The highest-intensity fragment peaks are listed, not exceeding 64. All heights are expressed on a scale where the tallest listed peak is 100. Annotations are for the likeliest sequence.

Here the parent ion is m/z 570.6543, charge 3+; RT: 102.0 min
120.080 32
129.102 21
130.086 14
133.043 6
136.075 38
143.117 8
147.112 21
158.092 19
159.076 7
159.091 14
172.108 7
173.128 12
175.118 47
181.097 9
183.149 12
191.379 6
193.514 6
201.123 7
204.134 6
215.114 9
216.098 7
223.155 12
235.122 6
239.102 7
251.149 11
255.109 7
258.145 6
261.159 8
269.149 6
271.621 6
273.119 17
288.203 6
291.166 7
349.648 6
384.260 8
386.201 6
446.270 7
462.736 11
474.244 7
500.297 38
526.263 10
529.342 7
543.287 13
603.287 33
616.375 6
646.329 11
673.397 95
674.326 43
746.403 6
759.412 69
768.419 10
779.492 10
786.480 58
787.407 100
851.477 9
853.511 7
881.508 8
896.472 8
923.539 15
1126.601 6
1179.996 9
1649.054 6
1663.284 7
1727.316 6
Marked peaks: 175.12 [y1 +R], 288.20 [y2 +L], 529.34 [y4 +QL], 616.38 [y5 +S], 673.40 [y6 +G], 786.48 [y7 +L], 923.54 [y8 +H], 474.24 [b3 +(+26)-RYQ], 603.29 [b4 +E], 674.33 [b5 +A], 787.41 [b6 +L], 462.74 [b7^2 +H], 768.42 [b13^2], 158.09 [y1-NH3], 384.26 [y3-NH3], 646.33 [b11-H2O^2], 759.41 [b13-H2O^2], 216.10 [internal SQ], 223.16 [internal LH-CO], 251.15 [internal LH], 255.11 [internal GSQ-H2O], 258.15 [internal LGS], 273.12 [internal GSQ], 386.20 [internal LGSQ], 136.08 [imm(Y)]
Candidate sequences: {"(+26)-RYQEALHLGSQLLR": "75%"}
Measured neutral mass: 1708.941 Da

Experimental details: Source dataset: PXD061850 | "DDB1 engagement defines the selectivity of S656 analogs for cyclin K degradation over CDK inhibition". In terms of species, the sample is from Homo sapiens. Sample conditions: strain: OCI-AML5; material: cells. The digestion used trypsin. Mass spectrometer: Q Exactive HF. Fragmentation method: HCD.